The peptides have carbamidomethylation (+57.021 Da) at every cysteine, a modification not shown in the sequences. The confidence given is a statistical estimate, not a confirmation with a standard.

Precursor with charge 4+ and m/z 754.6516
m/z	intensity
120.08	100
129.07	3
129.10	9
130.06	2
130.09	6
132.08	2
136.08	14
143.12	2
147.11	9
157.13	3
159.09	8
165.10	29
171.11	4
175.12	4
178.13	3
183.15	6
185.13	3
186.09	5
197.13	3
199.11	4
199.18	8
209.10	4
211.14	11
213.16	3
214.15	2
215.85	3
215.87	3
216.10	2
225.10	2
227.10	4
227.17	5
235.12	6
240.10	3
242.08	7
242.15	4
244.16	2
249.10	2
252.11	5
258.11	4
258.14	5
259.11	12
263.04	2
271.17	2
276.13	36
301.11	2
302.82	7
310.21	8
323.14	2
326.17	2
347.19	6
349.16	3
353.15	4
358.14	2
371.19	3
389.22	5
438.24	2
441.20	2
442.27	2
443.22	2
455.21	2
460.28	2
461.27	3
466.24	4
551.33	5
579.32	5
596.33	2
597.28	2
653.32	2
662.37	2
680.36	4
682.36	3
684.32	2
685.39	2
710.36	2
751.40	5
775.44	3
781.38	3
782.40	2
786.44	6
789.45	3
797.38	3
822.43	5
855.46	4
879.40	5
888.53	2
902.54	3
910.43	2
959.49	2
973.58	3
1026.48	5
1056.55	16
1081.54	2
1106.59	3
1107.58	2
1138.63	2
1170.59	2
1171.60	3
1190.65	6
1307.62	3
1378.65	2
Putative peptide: FQIISQHPLVIFDVAHNPHAAGYLAEK (good, 90%)
Modifications: none
Chemical formula: C141H211N37O37
Monoisotopic mass: 3014.5767 Da
Explained intensity: 61%
Backbone bonds with an ion: 11 of 26
Protein: Dihydrofolate synthase/folylpolyglutamate synthase (folC, B4EZF4)
Position in protein: 298-324
Organism: Proteus mirabilis
Observed mass: 3014.577 Da
Order not fixed by the main ion series: F1-Q2, I4-H16, G22-Y23, A25-E26
Annotation: 120.08 imm F | 129.07 internal AG | 129.10 y1-H2O | 130.09 y1-NH3 | 136.08 imm Y | 143.12 internal VA-CO | 147.11 y1 | 157.13 internal LA-CO | 171.11 internal VA | 183.15 internal PL-CO | 185.13 internal LA | 199.18 internal II-CO | 209.10 internal AH | 211.14 internal PL | 213.16 internal LV | 214.15 internal QI-CO | 216.10 internal SQ | 227.17 internal II | 235.12 internal HP | 242.15 internal QI | 252.11 internal HN | 258.14 y2-H2O | 259.11 b2-NH3 | 276.13 b2 | 310.21 internal PLV | 323.14 internal AHN | 347.19 y3 | 353.15 internal SQH | 389.22 b3 | 442.27 y4-H2O | 460.28 y4 | 466.24 internal ISQH | 680.36 y6 | 685.39 internal PLVIFD | 751.40 y7 | 822.43 y8 | 959.49 y9 | 1056.55 y10 | 1170.59 y11 | 1171.60 y11 isotope

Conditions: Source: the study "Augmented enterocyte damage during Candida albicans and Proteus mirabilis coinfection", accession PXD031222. Species in the dataset: Candida albicans and Proteus mirabilis HI4320. Proteolysis was carried out with trypsin. Spectrometer: Q Exactive HF.